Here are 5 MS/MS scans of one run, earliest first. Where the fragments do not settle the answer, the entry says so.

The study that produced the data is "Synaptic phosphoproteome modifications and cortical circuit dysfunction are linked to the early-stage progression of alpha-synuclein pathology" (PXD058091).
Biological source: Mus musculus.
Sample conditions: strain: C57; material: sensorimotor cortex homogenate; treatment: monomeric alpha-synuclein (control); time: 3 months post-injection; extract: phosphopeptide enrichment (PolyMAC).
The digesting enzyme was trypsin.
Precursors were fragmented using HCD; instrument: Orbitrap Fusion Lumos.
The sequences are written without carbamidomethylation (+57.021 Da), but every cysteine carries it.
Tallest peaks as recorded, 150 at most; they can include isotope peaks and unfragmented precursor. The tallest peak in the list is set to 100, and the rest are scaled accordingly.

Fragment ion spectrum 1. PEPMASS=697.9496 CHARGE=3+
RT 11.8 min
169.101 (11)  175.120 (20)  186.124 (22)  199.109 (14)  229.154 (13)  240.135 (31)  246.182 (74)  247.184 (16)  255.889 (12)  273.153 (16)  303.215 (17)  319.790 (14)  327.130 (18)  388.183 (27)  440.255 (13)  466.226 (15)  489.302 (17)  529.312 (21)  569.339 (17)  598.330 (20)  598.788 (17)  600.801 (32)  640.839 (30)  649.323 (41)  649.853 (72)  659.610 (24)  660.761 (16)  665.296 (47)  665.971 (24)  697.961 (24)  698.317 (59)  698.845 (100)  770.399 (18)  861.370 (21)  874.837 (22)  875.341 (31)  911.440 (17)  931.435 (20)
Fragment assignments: no assignments
Match: unknown

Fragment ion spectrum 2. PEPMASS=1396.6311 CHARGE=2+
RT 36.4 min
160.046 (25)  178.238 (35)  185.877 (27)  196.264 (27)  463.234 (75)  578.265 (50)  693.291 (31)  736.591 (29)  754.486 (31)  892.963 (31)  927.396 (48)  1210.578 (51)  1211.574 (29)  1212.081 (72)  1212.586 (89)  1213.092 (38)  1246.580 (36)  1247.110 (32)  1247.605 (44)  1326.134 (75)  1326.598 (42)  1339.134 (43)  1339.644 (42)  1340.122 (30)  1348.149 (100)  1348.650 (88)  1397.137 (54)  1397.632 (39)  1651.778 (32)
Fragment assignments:
578.265,y4
693.291,y5
1651.778,b15
Match: CFANKVNLSFPSAQSLPAS[Phospho]DT[Phospho]HLK
Estimated probability: 10%
Close rivals: CFANKVNLS[Phospho]FPSAQSLPAS[Phospho]DTHLK (10%); CFANKVNLSFPSAQS[Phospho]LPAS[Phospho]DTHLK (10%); CFANKVNLS[Phospho]FPSAQSLPASDT[Phospho]HLK (5%); anything else (65%)
Too few site-determining ions to place the modification firmly.

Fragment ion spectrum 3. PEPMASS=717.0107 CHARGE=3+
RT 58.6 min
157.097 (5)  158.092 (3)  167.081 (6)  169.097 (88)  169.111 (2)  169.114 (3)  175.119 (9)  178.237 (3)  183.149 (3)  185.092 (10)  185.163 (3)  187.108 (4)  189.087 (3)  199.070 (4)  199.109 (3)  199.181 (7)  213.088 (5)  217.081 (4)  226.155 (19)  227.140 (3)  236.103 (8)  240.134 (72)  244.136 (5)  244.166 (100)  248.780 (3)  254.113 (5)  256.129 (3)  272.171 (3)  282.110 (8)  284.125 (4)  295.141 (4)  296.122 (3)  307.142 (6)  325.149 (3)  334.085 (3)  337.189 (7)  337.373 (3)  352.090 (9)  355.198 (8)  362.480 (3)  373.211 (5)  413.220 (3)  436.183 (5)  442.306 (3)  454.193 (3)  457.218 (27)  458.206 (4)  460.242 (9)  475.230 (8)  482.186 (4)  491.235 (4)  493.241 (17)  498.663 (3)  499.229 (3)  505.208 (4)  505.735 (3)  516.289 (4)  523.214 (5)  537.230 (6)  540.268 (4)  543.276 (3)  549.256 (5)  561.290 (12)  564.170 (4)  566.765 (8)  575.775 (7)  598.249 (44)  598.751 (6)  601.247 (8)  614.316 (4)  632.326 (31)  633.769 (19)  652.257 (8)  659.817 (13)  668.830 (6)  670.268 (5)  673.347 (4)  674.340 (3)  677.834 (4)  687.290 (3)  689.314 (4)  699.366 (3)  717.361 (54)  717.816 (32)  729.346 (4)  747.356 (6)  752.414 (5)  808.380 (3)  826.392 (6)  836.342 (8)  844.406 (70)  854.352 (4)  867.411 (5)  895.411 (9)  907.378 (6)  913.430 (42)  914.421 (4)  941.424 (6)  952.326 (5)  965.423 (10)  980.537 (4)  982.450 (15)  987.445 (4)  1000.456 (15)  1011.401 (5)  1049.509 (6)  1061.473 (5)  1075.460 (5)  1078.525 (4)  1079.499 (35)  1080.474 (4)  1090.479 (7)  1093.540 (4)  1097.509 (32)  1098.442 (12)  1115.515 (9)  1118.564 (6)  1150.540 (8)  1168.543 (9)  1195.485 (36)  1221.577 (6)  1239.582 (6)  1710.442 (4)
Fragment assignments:
175.119,y1
1000.456,y8
1097.509,y9
549.256,y9(2+)
1168.543,y10
1239.582,y11
217.081,b2
491.235,b10(2+)
158.092,y1-NH3
244.136,y2-H3PO4
982.450,y8-H2O
1079.499,y9-H2O
1080.474,y9-NH3
1150.540,y10-H2O
575.775,y10-H2O(2+)
1221.577,y11-H2O
659.817,y12-H2O(2+)
199.070,b2-H2O
189.087,a2
Match: TDGRTPQGPAAPATQTRTS[Phospho]R
Estimated probability: 30%
Close rivals: TDGRTPQGPAAPATQTRT[Phospho]SR (15%); TDGRTPQGPAAPATQT[Phospho]RTSR (10%); TDGRTPQGPAAPAT[Phospho]QTRTSR (5%); anything else (40%)
Too few site-determining ions to place the modification firmly.

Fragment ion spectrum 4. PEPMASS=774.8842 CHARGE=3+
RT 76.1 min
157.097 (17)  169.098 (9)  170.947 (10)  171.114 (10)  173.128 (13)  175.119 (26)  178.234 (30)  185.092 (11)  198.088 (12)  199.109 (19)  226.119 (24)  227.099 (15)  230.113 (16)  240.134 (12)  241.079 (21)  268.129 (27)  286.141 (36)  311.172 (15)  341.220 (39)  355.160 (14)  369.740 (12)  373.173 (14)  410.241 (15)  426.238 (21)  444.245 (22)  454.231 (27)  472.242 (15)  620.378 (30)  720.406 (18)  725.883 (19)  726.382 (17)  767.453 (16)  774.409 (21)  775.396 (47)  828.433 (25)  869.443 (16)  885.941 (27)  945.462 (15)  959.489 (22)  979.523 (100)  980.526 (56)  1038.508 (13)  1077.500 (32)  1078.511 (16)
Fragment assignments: no assignments
Match: no confident match

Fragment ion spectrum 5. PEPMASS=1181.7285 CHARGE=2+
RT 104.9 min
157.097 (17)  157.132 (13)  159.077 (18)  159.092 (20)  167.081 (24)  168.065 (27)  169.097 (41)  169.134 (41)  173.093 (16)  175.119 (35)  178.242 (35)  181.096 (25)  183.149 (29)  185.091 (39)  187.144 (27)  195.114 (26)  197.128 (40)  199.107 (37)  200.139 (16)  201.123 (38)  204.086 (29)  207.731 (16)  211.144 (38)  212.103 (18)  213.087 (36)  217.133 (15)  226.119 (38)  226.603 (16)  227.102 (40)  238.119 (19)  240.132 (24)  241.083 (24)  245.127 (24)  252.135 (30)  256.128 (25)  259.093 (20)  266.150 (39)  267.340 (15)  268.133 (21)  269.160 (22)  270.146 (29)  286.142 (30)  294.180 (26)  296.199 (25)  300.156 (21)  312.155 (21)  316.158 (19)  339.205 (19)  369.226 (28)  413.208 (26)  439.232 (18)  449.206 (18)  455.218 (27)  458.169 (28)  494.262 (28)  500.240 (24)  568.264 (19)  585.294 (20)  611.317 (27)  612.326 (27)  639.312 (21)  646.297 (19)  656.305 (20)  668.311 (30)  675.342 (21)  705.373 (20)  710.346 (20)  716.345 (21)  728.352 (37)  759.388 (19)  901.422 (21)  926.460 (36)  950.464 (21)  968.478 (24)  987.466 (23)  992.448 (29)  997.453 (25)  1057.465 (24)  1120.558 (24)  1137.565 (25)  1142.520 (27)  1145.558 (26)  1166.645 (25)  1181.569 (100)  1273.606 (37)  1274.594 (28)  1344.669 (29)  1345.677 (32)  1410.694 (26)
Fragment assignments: no assignments
Match: no confident match